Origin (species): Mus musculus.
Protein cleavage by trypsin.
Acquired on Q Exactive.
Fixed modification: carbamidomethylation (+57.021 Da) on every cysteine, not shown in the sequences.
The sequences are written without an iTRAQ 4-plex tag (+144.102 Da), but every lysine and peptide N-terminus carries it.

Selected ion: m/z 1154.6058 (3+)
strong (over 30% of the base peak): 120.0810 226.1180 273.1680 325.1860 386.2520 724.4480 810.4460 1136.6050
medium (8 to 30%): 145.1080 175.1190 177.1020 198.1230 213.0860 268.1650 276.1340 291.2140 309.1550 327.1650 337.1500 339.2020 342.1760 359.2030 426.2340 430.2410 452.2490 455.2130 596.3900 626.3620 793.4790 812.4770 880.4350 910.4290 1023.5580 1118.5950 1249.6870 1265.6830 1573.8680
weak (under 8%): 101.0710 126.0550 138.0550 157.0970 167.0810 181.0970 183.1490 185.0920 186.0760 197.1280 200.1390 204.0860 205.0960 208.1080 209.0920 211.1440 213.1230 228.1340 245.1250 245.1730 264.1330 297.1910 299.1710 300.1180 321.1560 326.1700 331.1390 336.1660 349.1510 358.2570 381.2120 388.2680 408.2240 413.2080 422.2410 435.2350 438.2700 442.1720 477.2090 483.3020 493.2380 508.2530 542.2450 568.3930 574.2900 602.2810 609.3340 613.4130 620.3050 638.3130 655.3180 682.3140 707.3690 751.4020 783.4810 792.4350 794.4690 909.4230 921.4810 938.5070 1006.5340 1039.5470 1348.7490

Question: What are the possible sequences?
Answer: QIPLQSPDLEFGSGFQPQVLPTQPSPVAPSR, probability 99%

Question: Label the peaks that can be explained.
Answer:
imm Q	101.0710
imm F	120.0810
tag ion	145.1080
SP-CO internal	157.0970
SP-H2O internal	167.0810
y(1)	175.1190
FG-CO internal	177.1020
IP-CO internal	183.1490
SP internal	185.0920
PV internal	197.1280
QP-CO internal	198.1230
QV-CO internal	200.1390
FG internal	205.0960
IP internal	211.1440
PD internal	213.0860
QP internal	226.1180
QV internal	228.1340
y(2)-NH3	245.1250
a(1)	245.1730
PVA internal	268.1650
b(1)	273.1680
FQ internal	276.1340
SPD internal	300.1180
PTQ-H2O internal	309.1550
PQV internal	325.1860
PDL internal	326.1700
PTQ internal	327.1650
PLQ internal	339.2020
y(3)-NH3	342.1760
FGSG internal	349.1510
a(2)	358.2570
y(3)	359.2030
PSPV internal	381.2120
b(2)	386.2520
PLQS internal	426.2340
y(4)	430.2410
PQVL internal	438.2700
PSPVA internal	452.2490
PDLE internal	455.2130
b(3)	483.3020
a(4)	568.3930
b(4)	596.3900
PDLEF internal	602.2810
y(6)-NH3	609.3340
y(6)	626.3620
PLQSPD internal	638.3130
b(5)	724.4480
y(8)-H2O	792.4350
y(8)	810.4460
y(9)-NH3	921.4810
y(9)	938.5070
b(8)-NH3	1006.5340
b(8)	1023.5580
y(10)	1039.5470
y(11)-H2O	1118.5950
y(11)	1136.6050
y(12)	1249.6870
b(10)	1265.6830
y(13)	1348.7490
y(15)	1573.8680